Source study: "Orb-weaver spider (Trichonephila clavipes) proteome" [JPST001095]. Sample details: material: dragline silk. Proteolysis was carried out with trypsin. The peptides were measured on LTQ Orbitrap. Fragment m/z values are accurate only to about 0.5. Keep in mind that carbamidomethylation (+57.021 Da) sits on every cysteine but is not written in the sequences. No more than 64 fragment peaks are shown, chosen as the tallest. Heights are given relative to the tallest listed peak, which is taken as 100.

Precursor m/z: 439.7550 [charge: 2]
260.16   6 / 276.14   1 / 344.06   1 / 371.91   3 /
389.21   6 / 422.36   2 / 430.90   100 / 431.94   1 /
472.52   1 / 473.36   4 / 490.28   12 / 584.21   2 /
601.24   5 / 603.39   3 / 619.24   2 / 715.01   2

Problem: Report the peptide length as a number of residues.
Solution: A total of 7 residues.

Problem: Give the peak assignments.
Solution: y2 260.16; b2 276.14; precursor-H2O^2 430.90; y4 or b4 490.28; b5-H2O 601.24; y5 603.39; b5 619.24

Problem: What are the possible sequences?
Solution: QFITEIK
Match probability: 98%
Alternative assignments: none

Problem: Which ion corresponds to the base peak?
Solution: You are looking at precursor-H2O^2 at m/z 430.90, which corresponds to the whole peptide after loss of water.

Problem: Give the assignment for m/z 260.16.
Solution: What appears at m/z 260.16 is y2, namely the last 2 residues (IK), charge 1+.

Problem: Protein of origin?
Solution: Aciniform spidroin 1A variant 1 (AcSp1A1, A0A8X6WHC4), residues 143 to 149 (shared; other genes: 1).

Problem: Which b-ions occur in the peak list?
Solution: b2 and b5.